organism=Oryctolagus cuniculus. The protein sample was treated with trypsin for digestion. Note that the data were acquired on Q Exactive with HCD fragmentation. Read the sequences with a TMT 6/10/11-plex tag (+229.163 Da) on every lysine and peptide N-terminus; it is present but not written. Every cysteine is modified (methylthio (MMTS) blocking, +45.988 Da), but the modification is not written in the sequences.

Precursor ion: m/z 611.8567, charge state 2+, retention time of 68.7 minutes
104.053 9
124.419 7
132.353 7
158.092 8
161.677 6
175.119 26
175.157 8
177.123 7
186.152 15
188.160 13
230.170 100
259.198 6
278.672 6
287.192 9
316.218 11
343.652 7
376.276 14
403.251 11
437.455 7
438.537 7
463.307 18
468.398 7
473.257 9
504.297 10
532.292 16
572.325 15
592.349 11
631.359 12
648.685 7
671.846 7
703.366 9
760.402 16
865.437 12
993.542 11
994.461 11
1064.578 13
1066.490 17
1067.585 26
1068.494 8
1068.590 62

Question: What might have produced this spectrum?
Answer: GGSTVESK, 98%

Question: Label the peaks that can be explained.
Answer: 230.17 -> tag ion | 463.31 -> y2 | 532.29 -> b4 | 760.40 -> b6 | 376.28 -> y1 | 631.36 -> b5 | 403.25 -> a3 | 592.35 -> y3 | 316.22 -> a2 | 504.30 -> a4 | 287.19 -> b1 | 259.20 -> a1

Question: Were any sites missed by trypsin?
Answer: Missed sites: 0.